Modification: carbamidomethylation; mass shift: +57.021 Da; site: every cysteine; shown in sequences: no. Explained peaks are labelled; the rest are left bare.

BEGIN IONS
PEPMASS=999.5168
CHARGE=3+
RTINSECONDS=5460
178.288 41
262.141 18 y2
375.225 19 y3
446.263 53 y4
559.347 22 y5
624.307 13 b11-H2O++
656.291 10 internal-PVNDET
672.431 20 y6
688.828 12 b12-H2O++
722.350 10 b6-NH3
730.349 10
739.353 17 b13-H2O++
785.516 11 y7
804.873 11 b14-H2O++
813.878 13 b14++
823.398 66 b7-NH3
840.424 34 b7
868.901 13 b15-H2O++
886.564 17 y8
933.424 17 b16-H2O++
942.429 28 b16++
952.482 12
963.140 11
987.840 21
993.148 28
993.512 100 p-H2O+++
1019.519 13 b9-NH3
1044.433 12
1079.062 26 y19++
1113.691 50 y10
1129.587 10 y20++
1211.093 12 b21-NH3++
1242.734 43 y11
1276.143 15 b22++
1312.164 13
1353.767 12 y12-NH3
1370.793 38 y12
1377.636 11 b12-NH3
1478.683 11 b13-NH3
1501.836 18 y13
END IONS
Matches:
1. QPERDITPVNDETMQEINTLLIALDK [99%]
Theoretical neutral mass: 2995.5172 Da
Intensity explained: 84%
Cleavages seen: 13 of 25
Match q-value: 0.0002
Measured neutral mass: 2995.529 Da
Residues whose order the peaks leave open: Q1-I6, P8-T13, I17-N18, D25-K26

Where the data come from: Sample from Escherichia coli. Experimental condition: fraction: peptide SEC fraction 7. Digested with trypsin. Fragmentation was carried out by HCD, with Orbitrap Fusion Lumos as the instrument.